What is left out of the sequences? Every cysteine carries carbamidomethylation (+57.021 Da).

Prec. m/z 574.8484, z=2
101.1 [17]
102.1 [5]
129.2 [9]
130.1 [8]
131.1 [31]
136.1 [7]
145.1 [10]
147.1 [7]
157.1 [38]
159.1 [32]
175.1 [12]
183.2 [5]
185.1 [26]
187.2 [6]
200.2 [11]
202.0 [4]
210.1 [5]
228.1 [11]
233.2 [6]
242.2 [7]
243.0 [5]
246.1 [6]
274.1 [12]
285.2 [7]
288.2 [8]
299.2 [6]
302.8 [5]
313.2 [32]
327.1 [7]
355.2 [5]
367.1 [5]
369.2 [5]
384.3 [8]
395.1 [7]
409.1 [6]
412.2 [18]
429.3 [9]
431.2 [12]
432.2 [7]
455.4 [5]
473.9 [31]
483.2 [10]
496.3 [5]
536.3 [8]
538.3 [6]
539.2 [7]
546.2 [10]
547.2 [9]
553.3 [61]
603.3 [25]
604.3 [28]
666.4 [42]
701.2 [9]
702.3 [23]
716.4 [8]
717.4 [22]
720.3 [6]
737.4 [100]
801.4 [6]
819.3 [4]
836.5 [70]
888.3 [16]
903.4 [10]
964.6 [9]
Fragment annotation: 175.1 -> y1 +R, 288.2 -> y2 +L, 496.3 -> y4 +AH, 553.3 -> y5 +G, 666.4 -> y6 +L, 737.4 -> y7 +A, 369.2 -> y7^2+, 836.5 -> y8 +V, 964.6 -> y9 +Q, 185.1 -> b2 +AL, 313.2 -> b3 +Q, 412.2 -> b4 +V, 483.2 -> b5 +A, 431.2 -> b9^2+, 536.3 -> y5-NH3, 720.3 -> y7-NH3, 395.1 -> b4-NH3, 157.1 -> a2, 285.2 -> a3, 384.3 -> a4, 455.4 -> a5
Candidate peptides:
  ALQVALGAHLR (0.99)
PTMs: none | Molecular formula: C51H89N17O13 | Monoisotopic mass: 1147.6826 Da | Bond coverage: 8 of 10

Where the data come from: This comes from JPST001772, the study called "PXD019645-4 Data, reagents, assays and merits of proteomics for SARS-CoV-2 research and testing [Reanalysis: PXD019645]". The peptides result from digestion with trypsin. Data acquired on Orbitrap Fusion Lumos. The fragment scans are low resolution (about ±0.5 m/z).